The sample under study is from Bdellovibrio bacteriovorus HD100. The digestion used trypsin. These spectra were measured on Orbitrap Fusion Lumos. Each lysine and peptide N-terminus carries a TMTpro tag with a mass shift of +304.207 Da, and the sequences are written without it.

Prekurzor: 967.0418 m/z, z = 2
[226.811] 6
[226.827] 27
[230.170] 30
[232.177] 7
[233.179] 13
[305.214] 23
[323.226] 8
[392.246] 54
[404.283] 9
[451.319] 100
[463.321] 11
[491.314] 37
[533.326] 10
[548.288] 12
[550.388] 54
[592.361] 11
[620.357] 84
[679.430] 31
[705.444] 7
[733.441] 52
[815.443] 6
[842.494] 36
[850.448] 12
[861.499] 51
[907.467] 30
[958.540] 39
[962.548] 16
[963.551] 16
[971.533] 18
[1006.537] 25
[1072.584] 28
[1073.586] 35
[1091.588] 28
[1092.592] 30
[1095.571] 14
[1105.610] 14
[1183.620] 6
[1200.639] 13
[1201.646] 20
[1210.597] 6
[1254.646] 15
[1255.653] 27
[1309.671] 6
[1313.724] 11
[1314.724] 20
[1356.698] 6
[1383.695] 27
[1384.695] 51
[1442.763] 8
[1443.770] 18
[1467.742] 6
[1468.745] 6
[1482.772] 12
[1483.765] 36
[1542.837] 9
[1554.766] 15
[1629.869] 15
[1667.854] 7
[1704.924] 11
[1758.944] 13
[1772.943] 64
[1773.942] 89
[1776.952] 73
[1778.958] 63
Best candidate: SVELQTEYEVK
P(correct): 99%
Chemical formula: C74[13C]14H143N15[15N]4O28 | Calculated monoisotopic mass: 1932.0701 Da | Mass error: -0.5 ppm | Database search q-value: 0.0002 | Protein match: ATP synthase subunit b (atpF, Q6MGM2) | Organism: Bdellovibrio bacteriovorus | Stretches of unproven order: none
Fragment assignments:
cleaved tag 305.214
b1 392.246
y1 451.319
a2 463.321
b2 491.314
y2 550.388
a3 592.361
b3 620.357
y3 679.430
a4 705.444
b4 733.441
y4 842.494
b5 861.499
b6 962.548
b6 isotope 963.551
y5 971.533
y6 1072.584
b7-H2O 1073.586
b7 1091.588
b7 isotope 1092.592
y7-NH3 1183.620
y7 1200.639
b8 1254.646
y8 1313.724
b9 1383.695
y9 1442.763
b10 1482.772